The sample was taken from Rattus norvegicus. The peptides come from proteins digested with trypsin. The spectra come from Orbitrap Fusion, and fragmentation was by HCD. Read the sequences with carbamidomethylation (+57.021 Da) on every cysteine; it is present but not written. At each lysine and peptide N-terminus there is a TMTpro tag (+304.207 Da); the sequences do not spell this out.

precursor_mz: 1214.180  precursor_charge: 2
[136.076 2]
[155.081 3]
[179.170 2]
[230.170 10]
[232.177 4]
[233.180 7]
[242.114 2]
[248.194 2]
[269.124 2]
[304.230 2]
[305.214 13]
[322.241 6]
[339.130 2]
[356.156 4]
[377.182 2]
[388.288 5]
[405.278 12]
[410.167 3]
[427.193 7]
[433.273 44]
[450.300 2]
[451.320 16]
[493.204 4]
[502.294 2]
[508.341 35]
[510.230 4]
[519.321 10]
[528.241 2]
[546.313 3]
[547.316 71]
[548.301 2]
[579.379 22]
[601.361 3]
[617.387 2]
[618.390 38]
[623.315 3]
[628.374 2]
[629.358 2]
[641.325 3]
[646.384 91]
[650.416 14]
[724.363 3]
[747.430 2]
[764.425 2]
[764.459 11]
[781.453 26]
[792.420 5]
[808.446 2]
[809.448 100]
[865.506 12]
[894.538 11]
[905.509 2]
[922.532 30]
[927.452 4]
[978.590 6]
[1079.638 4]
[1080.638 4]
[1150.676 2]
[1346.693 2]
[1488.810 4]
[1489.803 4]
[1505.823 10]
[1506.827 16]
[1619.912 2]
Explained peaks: 451.320 is y1, 508.341 is y2, 579.379 is y3, 650.416 is y4, 764.459 is y5, 865.506 is y6, 978.590 is y7, 1079.638 is y8, 1150.676 is y9, 1505.823 is y13, 433.273 is b1, 547.316 is b2, 646.384 is b3, 809.448 is b4, 922.532 is b5, 747.430 is y5-NH3, 1488.810 is y13-NH3, 628.374 is b3-H2O, 629.358 is b3-NH3, 792.420 is b4-NH3, 905.509 is b5-NH3, 405.278 is a1, 519.321 is a2, 618.390 is a3, 781.453 is a4, 894.538 is a5, 155.081 is internal PG, 242.114 is internal PGS, 356.156 is internal PGSN, 377.182 is internal NVY, 427.193 is internal PGSNA, 528.241 is internal PGSNAT, 136.076 is Y immonium, 305.214 is whole tag, 1080.638 is y8 iso1, 1489.803 is y13-NH3 iso1, 1506.827 is y13 iso1
Peptide: QNVYIPGSNATLTNAAGK (99%)
Modifications: only the fixed ones
Chemical formula: C94[13C]14H177N25[15N]4O33
Monoisotopic mass: 2426.3415 Da
Intensity explained: 88%
Bond coverage: 14 of 17
Neutral mass: 2426.345 Da
Order taken from the database: P6-N9